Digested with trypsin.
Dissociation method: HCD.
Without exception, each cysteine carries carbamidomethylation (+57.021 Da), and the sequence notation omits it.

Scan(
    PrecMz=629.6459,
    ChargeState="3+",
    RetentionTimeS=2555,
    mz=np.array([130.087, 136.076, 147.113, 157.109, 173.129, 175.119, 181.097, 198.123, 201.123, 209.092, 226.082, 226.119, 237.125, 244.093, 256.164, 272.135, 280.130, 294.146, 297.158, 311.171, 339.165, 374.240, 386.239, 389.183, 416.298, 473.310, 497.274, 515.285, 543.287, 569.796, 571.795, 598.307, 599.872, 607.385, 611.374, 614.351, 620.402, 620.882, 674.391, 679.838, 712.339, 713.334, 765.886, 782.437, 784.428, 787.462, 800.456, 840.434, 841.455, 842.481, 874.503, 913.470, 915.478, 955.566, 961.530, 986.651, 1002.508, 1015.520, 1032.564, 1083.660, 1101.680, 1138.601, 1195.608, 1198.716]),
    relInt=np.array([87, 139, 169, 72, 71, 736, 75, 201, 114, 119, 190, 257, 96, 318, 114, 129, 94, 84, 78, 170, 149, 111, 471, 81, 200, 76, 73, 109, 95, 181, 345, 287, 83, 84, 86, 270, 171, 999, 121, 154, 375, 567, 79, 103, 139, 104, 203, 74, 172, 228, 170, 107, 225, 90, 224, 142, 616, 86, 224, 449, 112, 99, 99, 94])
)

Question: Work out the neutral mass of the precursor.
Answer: Mass (neutral) 1885.916 Da, computed as (m/z − 1.00728) × 3.

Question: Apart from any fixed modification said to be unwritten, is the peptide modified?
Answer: None.

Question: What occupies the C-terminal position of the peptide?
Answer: It is lysine (K).

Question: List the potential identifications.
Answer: ENIATYGPQESSHVNLK
Reliability: 99%

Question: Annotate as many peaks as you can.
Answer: 147.113 y1, 374.240 y3, 473.310 y4, 784.428 y7, 913.470 y8, 569.796 y10 2+, 1195.608 y11, 598.307 y11 2+, 679.838 y12 2+, 765.886 y14 2+, 244.093 b2, 130.087 y1-NH3, 226.082 b2-H2O, 339.165 b3-H2O, 136.076 imm. Y
Looks chimeric with: AAISDSVVEPAAK, charge 2, m/z 629.34; its peaks: 256.164 b3, 386.239 y4, 515.285 y5, 614.351 y6, 800.456 y8, 915.478 y9, 1002.508 y10